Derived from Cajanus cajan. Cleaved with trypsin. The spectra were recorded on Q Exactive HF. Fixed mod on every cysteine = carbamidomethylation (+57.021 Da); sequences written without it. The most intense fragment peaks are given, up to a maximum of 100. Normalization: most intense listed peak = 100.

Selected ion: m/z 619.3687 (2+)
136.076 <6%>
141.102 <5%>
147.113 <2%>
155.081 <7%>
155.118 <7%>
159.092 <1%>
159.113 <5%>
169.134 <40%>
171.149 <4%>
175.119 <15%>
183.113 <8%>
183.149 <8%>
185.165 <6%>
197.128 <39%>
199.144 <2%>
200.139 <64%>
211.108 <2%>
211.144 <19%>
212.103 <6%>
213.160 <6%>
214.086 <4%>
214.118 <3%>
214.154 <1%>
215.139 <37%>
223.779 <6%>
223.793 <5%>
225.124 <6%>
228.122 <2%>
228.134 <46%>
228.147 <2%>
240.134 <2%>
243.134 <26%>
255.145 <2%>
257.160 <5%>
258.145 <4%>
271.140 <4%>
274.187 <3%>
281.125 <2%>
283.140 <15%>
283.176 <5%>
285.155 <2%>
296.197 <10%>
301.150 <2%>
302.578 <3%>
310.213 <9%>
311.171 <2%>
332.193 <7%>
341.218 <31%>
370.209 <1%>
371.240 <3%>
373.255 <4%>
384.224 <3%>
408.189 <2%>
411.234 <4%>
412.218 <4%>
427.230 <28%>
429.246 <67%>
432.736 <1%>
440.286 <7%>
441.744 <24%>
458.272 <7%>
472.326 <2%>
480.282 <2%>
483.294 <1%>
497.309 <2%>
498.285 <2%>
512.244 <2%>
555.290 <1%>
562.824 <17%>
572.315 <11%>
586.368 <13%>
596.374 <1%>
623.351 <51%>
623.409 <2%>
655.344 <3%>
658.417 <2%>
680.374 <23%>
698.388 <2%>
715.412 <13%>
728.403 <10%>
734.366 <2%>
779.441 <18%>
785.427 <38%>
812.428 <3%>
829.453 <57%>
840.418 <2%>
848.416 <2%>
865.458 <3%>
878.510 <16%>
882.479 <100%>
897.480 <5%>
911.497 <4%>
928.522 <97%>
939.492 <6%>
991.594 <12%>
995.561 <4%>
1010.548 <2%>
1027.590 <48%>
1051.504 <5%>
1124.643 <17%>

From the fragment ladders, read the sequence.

With m/z 619.3687 and charge 2+, the precursor has a neutral mass of 1236.723 Da.

Take water plus a proton (19.018) as the start and read the y series from the C-terminus:
y1 175.119: +156.101 = R
y2 274.187: +99.068 = V
y3 373.255: +99.068 = V
y4 472.326: +99.071 = V
y5 586.368: +114.042 = N
y6 715.412: +129.044 = E
y7 829.453: +114.041 = N
y8 928.522: +99.069 = V
y9 1027.590: +99.068 = V
y10 1124.643: +97.053 = P
Delta (MH+ - last y): 113.09 = L/I

b series (read from the N-terminus; start 1.007, a proton):
b2 211.144: +210.137 = a gap, perhaps L/I + P
b3 310.213: +99.069 = V

IPVVNENVVVR matches; calculated mass 1236.719 Da. Note that the steps do not separate L from I.

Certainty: very strong
Identified fragments:
y1: 175.12
a2: 183.15
b2: 211.14
y2-NH3: 257.16
y2: 274.19
internal-PVV: 296.20
b3: 310.21
y3: 373.26
y4: 472.33
y10++: 562.82
y5: 586.37
y6-NH3: 698.39
y6: 715.41
y7-NH3: 812.43
y7: 829.45
y8-NH3: 911.50
y8: 928.52
y9: 1027.59
y10: 1124.64
Probably co-isolated: ELLPGGVNSPVR [z=2] - b2 243.13, y3 371.24, y4 458.27, y5 572.32, y7 728.40, y8 785.43, y9 882.48, y10 995.56